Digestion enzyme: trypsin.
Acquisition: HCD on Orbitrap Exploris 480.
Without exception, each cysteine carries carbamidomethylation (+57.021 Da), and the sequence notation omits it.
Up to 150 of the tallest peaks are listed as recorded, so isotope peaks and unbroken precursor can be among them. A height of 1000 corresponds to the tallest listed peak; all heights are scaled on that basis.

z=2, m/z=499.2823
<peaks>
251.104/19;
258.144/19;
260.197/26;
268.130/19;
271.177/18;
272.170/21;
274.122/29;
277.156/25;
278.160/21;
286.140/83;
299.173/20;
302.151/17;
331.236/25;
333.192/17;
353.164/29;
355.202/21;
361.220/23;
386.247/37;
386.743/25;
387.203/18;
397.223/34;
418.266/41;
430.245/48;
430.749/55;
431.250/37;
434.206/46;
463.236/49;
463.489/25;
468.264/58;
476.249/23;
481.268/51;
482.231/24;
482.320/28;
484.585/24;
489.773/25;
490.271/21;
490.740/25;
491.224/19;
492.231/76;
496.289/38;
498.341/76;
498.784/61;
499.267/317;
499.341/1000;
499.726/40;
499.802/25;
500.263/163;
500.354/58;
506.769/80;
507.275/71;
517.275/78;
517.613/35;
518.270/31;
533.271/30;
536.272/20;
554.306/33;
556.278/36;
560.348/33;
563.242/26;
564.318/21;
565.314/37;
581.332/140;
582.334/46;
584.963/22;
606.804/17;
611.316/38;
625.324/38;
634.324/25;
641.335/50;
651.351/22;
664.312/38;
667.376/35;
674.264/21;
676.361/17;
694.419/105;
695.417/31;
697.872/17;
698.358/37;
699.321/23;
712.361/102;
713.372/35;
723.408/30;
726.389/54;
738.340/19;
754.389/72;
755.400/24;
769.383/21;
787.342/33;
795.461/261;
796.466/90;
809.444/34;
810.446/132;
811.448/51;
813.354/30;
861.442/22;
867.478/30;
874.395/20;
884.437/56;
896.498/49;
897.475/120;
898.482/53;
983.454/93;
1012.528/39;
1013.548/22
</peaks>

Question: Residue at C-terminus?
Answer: Lysine, K.

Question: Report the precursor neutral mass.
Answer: It is 996.550 Da, since (m/z − 1.00728) × 2 gives that value.

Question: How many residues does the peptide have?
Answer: It contains 9 residues.

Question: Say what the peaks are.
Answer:
- y2+, 260.197
- b3-H2O+, 286.140
- y3+, 331.236
- y4+, 418.266
- y5+, 581.332
- y5+ M+1, 582.334
- y6+, 694.419
- y6+ M+1, 695.417
- y7+, 795.461
- y7+ M+1, 796.466
- y8+, 896.498

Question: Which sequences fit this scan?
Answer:
1. TTTLYSALK, probability 99%

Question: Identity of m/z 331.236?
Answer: What appears at m/z 331.236 is y3+, namely the last 3 residues (ALK), charge 1+.

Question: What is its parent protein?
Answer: Type II/IV secretion system protein (MXAN_2658, Q1D8Z6), residues 380 to 388.